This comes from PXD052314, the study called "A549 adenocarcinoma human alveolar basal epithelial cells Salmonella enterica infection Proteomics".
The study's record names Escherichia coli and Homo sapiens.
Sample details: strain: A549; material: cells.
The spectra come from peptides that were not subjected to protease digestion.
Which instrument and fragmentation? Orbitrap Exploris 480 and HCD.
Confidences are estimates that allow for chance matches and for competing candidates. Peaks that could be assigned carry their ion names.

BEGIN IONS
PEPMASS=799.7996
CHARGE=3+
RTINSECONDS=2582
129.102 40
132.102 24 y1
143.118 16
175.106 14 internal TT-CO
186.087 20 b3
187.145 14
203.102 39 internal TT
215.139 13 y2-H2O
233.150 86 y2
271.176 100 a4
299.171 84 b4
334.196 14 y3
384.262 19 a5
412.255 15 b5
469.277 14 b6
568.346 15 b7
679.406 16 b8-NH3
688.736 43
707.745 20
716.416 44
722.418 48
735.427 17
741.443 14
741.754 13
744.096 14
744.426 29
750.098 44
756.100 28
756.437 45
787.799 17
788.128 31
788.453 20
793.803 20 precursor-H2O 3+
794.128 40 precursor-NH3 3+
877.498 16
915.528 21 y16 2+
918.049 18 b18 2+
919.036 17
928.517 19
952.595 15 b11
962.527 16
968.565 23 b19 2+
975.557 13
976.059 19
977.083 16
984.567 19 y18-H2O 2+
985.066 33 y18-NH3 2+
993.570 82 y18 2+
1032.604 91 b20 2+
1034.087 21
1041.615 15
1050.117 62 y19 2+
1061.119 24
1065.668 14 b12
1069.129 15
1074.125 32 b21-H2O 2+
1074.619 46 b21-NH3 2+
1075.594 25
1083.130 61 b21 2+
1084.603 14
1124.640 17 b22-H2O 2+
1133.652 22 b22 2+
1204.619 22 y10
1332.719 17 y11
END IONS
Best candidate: AGGIIGVKGAKIKELRENTQTTI (0.99)
Molecular formula: C104H185N31O33
Calculated mass: 2396.3751 Da
Source protein: Heterogeneous nuclear ribonucleoprotein K (HNRNPK, P61978)
Observed mass: 2396.377 Da